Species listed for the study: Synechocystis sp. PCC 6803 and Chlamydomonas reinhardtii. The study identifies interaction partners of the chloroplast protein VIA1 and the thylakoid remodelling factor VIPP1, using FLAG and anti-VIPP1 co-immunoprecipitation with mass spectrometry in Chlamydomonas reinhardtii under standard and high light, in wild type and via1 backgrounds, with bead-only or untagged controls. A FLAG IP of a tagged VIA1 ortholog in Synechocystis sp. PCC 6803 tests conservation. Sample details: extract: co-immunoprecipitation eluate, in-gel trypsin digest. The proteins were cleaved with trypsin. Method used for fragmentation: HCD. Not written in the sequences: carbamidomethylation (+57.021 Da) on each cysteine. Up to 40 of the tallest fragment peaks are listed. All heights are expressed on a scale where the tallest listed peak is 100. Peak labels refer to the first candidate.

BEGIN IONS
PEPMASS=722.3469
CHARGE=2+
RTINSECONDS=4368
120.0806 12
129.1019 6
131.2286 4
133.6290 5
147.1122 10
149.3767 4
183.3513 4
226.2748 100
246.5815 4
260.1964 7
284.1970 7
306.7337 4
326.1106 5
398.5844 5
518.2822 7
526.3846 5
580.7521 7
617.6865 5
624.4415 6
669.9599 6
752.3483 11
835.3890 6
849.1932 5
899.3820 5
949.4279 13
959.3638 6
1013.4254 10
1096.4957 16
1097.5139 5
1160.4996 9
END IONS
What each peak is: 147.1122 is y1 | 260.1964 is y2 | 518.2822 is y4 | 752.3483 is y6 | 899.3820 is y7 | 1013.4254 is y8 | 1160.4996 is y9 | 580.7521 is y9^2 | 284.1970 is b3 | 129.1019 is y1-H2O | 835.3890 is y7-CH4SO | 949.4279 is y8-CH4SO | 1096.4957 is y9-CH4SO | 120.0806 is imm F
What it could be:
- LGIFNM[Oxidation]M[Oxidation]SEELK (prob. 99%)
Modifications: oxidation on M6 and oxidation on M7
Formula: C62H102N14O21S2
Intensity explained: 42%
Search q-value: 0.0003
Protein: Mitochondrial substrate carrier protein (CHLRE_16g672650v5, A0A2K3CVN0)